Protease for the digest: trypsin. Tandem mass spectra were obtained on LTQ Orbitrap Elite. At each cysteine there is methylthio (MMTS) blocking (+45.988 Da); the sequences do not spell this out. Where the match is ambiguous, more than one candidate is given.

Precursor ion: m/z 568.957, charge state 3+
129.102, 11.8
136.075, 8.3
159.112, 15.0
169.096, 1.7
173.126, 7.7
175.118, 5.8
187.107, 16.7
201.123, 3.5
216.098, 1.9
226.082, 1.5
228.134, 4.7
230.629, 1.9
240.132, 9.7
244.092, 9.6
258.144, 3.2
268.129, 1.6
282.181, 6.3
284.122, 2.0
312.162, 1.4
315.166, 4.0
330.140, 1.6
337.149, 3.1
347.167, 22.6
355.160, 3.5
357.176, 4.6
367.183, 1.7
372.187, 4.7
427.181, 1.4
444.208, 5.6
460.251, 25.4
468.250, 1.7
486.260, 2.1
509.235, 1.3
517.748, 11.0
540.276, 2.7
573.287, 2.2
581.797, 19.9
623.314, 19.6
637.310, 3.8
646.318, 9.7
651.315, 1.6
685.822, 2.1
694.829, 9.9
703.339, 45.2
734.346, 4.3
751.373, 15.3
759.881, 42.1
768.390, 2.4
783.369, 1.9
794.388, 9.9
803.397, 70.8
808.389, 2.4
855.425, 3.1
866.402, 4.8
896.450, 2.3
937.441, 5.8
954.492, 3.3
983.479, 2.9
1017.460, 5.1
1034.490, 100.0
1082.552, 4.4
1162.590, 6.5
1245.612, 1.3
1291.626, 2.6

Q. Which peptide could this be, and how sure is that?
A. VSLNEKPSDQFLGDR, high

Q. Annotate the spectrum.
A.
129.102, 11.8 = ?
136.075, 8.3 = ?
159.112, 15.0 = a2
169.096, 1.7 = b2-H2O
173.126, 7.7 = ?
175.118, 5.8 = y1
187.107, 16.7 = b2
201.123, 3.5 = internal SL
216.098, 1.9 = internal NE-CO
226.082, 1.5 = internal NE-H2O
228.134, 4.7 = internal LN
230.629, 1.9 = y4^2+
240.132, 9.7 = internal EK-H2O
244.092, 9.6 = internal NE
258.144, 3.2 = internal EK
268.129, 1.6 = ?
282.181, 6.3 = b3-H2O
284.122, 2.0 = ?
312.162, 1.4 = ?
315.166, 4.0 = internal SLN
330.140, 1.6 = y3-NH3
337.149, 3.1 = ?
347.167, 22.6 = y3
355.160, 3.5 = ?
357.176, 4.6 = internal LNE
367.183, 1.7 = ?
372.187, 4.7 = internal NEK
427.181, 1.4 = ?
444.208, 5.6 = internal SLNE
460.251, 25.4 = y4
468.250, 1.7 = ?
486.260, 2.1 = ?
509.235, 1.3 = y9-NH3^2+
517.748, 11.0 = y9^2+
540.276, 2.7 = ?
573.287, 2.2 = y10-NH3^2+
581.797, 19.9 = y10^2+
623.314, 19.6 = b11^2+
637.310, 3.8 = y11-H2O^2+
646.318, 9.7 = y11^2+
651.315, 1.6 = ?
685.822, 2.1 = ?
694.829, 9.9 = y12-NH3^2+
703.339, 45.2 = y12^2+
734.346, 4.3 = ?
751.373, 15.3 = y13-NH3^2+
759.881, 42.1 = y13^2+
768.390, 2.4 = ?
783.369, 1.9 = ?
794.388, 9.9 = y14-H2O^2+
803.397, 70.8 = y14^2+
808.389, 2.4 = ?
855.425, 3.1 = ?
866.402, 4.8 = ?
896.450, 2.3 = ?
937.441, 5.8 = y8
954.492, 3.3 = ?
983.479, 2.9 = ?
1017.460, 5.1 = y9-NH3
1034.490, 100.0 = y9
1082.552, 4.4 = ?
1162.590, 6.5 = y10
1245.612, 1.3 = b11
1291.626, 2.6 = y11

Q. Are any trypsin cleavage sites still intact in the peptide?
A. Missed sites: 0.

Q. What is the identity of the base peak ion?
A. The signal at m/z 1034.490 corresponds to y9, namely the last 9 residues (PSDQFLGDR), charge 1+.

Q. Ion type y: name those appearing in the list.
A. y1, y3, y4, y8, y9, y10, y11, y12, y13 and y14.

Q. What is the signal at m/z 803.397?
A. Identity of m/z 803.397: y14^2+ - the last 14 residues (SLNEKPSDQFLGDR), charge 2+.